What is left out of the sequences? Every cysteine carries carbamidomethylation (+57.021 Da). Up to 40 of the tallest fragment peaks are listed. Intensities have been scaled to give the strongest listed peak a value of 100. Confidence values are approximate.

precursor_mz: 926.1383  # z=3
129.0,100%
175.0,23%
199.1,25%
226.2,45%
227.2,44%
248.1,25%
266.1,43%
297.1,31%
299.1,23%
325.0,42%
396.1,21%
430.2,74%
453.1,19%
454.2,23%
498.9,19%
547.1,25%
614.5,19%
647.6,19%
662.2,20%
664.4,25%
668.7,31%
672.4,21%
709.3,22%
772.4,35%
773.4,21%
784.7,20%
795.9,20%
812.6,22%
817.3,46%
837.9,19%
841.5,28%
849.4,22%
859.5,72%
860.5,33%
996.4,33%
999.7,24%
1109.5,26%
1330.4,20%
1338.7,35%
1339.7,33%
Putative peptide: HKPGAVQETTFELGGDIHSGTALPASR
Est. probability: 90%
PTMs: none
Chemical formula: C120H190N36O40
Error: -0.3 ppm
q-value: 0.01
Observed mass: 2775.393 Da
Stretches of unproven order: H1-K2, P3-L13, G14-D16, G20-T21, A22-L23, P24-S26
Peak labels: 175.0: y1, 430.2: y4, 614.5: y6, 772.4: y8, 859.5: y9, 996.4: y10, 498.9: y10++, 1109.5: y11, 1338.7: y14, 837.9: y25+++, 266.1: b2, 841.5: y9-H2O, 248.1: b2-H2O, 773.4: y8 13C, 860.5: y9 13C, 1339.7: y14 13C

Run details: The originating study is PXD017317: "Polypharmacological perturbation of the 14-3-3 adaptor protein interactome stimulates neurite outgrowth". The sample under study is from Rattus norvegicus. E18 rat cortical neurons (7 DIV) lysed; GST-14-3-3ε WT or K49E pull-down with FC-A, FC-NCPC or ethanol; acid elution, tryptic digestion, StageTip desalting; nanoLC Orbitrap Fusion DDA, HCD, ion-trap MS2. Conditions of this sample: material: cortical neuron lysate; time: 7 days in vitro; extract: GST-14-3-3 epsilon pull-down. Proteins were digested with trypsin. What were the spectra measured on? Orbitrap Fusion. Fragment tolerance: 0.5 m/z.